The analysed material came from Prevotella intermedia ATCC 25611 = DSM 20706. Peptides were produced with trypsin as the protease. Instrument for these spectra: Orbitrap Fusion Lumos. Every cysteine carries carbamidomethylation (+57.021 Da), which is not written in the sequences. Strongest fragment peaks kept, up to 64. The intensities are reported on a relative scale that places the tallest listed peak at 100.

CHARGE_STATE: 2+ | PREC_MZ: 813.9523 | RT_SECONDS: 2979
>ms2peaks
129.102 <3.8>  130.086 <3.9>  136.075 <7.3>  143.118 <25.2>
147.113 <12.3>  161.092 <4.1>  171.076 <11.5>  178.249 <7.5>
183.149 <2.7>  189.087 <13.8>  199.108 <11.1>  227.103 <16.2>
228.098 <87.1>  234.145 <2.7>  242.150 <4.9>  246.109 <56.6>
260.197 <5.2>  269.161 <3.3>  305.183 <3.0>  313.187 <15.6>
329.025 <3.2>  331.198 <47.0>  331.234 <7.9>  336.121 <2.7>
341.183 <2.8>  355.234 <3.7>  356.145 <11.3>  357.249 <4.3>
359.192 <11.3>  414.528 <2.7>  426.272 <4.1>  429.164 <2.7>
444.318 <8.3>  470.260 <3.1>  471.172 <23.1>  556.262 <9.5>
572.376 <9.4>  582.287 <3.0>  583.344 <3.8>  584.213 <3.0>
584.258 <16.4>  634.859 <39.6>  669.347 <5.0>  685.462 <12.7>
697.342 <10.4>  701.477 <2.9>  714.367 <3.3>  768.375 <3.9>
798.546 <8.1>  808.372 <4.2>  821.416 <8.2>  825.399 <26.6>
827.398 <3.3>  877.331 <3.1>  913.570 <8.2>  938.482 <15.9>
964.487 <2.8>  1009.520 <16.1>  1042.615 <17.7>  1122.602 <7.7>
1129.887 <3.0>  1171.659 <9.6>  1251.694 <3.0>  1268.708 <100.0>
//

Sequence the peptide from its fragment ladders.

The neutral mass is 1625.890 Da for the 2+ precursor at m/z 813.9523.

In the y series, reading runs from the C-terminus and begins at water plus a proton (19.018):
y1 147.113: +128.095 = K
y2 260.197: +113.084 = L/I
y3 331.234: +71.037 = A
y4 444.318: +113.084 = L/I
y5 572.376: +128.058 = Q
y6 685.462: +113.086 = L/I
y7 798.546: +113.084 = L/I
y8 913.570: +115.024 = D
y9 1042.615: +129.045 = E
y10 1171.659: +129.044 = E
y11 1268.708: +97.049 = P
From: last y ion; to: whole peptide (MH+); difference: 358.19 = an open gap

Series: b; read from: N-terminus; start: a proton (1.007):
b2 189.087: +188.080 = a gap, perhaps G + M, or S + T
b3 246.109: +57.022 = G
b4 359.192: +113.083 = L/I

Together the steps give [188.080 Da]GLPEEDLLQLALK, with each open stretch written as its mass. Mass does not tell L from I, so L stands for either.

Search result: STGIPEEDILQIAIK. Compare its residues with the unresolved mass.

ST weighs 188.080, for the gap of 188.080.
Total: 1625.888 Da calculated, 1625.890 Da from the precursor.

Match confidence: 99%
Identified fragments:
y1 +K: 147.113
y2 +I: 260.197
y3 +A: 331.234
y4 +I: 444.318
y5 +Q: 572.376
y6 +L: 685.462
y7 +I: 798.546
y8 +D: 913.570
y9 +E: 1042.615
y10 +E: 1171.659
y11 +P: 1268.708
y11(2+): 634.859
b2 +ST: 189.087
b3 +G: 246.109
b4 +I: 359.192
y1-H2O: 129.102
y1-NH3: 130.086
y11-NH3: 1251.694
b2-H2O: 171.076
b3-H2O: 228.098
b4-H2O: 341.183
a2: 161.092
a4: 331.198
internal PE-CO: 199.108
internal PE: 227.103
internal LQ: 242.150
internal QIA: 313.187
internal ILQ: 355.234
internal PEE: 356.145
internal LQIA: 426.272
internal DILQ: 470.260
internal PEED: 471.172
internal PEEDI: 584.258
internal PEEDIL: 697.342